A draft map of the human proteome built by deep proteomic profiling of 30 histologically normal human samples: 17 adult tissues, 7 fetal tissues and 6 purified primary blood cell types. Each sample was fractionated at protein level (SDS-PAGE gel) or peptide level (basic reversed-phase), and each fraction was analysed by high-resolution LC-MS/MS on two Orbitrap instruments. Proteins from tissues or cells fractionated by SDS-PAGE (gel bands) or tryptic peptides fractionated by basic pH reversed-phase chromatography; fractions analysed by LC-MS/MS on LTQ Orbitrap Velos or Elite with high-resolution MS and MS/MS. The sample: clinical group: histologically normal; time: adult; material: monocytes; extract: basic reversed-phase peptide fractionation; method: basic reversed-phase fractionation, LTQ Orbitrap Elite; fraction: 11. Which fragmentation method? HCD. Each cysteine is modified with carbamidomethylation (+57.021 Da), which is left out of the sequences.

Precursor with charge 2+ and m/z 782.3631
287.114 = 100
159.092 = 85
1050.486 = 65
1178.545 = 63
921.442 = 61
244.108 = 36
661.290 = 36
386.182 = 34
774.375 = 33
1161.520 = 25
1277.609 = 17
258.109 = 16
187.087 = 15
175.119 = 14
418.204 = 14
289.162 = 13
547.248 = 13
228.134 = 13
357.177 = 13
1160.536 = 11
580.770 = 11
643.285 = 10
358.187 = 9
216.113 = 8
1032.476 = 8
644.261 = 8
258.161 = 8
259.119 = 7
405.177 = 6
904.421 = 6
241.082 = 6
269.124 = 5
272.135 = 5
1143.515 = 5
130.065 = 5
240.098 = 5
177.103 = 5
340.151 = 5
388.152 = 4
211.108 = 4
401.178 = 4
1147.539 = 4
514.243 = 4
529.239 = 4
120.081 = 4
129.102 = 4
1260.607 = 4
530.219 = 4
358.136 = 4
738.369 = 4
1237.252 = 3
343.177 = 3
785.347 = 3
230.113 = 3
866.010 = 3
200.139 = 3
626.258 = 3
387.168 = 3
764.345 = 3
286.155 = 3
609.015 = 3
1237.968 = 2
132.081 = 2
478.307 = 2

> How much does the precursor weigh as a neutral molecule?
It comes to 1562.712 Da, via (m/z − 1.00728) × 2.

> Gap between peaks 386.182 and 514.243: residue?
Observed 128.061, residue mass 128.059, matched to glutamine (Q).

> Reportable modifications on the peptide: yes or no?
Affirmative: carbamylation on the N-terminus.

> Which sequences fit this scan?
{"(+43.01)-GWVQEFLNEENR": "99%"}

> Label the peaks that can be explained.
120.081 imm. F
159.092 imm. W
175.119 y(1)
200.139 int(VQ-CO)
228.134 int(VQ)
230.113 int(QE-CO)
240.098 int(QE-H2O)
258.109 int(QE)
258.161 int(WV-CO)
259.119 a(2)
272.135 y(2)-NH3
286.155 int(WV)
287.114 b(2)
289.162 y(2)
357.177 int(VQE)
358.187 a(3)
386.182 b(3)
387.168 int(QEF-H2O)
401.178 y(3)-NH3
405.177 int(QEF)
418.204 y(3)
514.243 b(4)
529.239 y(4)-H2O
530.219 y(4)-NH3
547.248 y(4)
580.770 y(9)-H2O^2
626.258 b(5)-NH3
643.285 b(5)
644.261 y(5)-NH3
661.290 y(5)
774.375 y(6)
904.421 y(7)-NH3
921.442 y(7)
1032.476 y(8)-H2O
1050.486 y(8)
1160.536 y(9)-H2O
1161.520 y(9)-NH3
1178.545 y(9)
1277.609 y(10)

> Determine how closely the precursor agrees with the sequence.
Theoretical m/z 782.3630; mass error +0.2 ppm.

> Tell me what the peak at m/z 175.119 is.
The peak at m/z 175.119 belongs to y(1), i.e. the last residue (R), charge 1+.

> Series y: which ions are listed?
y1, y2, y3, y4, y5, y6, y7, y8, y9 and y10.